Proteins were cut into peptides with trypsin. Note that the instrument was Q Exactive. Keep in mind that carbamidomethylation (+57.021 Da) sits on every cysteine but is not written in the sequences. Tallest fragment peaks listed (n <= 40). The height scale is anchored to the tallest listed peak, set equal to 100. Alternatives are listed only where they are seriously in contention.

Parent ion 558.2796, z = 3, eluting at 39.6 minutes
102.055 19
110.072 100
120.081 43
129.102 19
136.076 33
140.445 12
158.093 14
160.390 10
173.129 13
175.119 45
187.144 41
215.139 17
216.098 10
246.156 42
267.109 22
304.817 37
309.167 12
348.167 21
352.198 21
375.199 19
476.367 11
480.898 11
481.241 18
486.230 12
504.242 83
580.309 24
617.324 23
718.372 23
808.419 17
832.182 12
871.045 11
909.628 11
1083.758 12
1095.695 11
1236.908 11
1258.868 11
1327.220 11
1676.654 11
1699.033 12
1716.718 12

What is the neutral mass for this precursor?
1671.817 Da = 3 × (m/z − 1.00728).

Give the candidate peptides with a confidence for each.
{"TIHEVLDM(ox)TIEEAR": "high, 99%"}

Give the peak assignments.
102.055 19 imm E
110.072 100 imm H
120.081 43 unassigned
129.102 19 unassigned
136.076 33 unassigned
140.445 12 unassigned
158.093 14 y1-NH3
160.390 10 unassigned
173.129 13 unassigned
175.119 45 y1
187.144 41 a2
215.139 17 b2
216.098 10 unassigned
246.156 42 y2
267.109 22 internal HE
304.817 37 unassigned
309.167 12 y5++
348.167 21 unassigned
352.198 21 b3
375.199 19 y3
476.367 11 unassigned
480.898 11 unassigned
481.241 18 b4
486.230 12 y4-H2O
504.242 83 y4
580.309 24 b5
617.324 23 y5
718.372 23 y6
808.419 17 b7
832.182 12 unassigned
871.045 11 unassigned
909.628 11 unassigned
1083.758 12 unassigned
1095.695 11 unassigned
1236.908 11 unassigned
1258.868 11 unassigned
1327.220 11 unassigned
1676.654 11 unassigned
1699.033 12 unassigned
1716.718 12 unassigned

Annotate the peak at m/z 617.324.
That's y5 at m/z 617.324, in other words the last 5 residues (IEEAR), charge 1+.

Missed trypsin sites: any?
No.

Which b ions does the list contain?
b2, b3, b4, b5 and b7.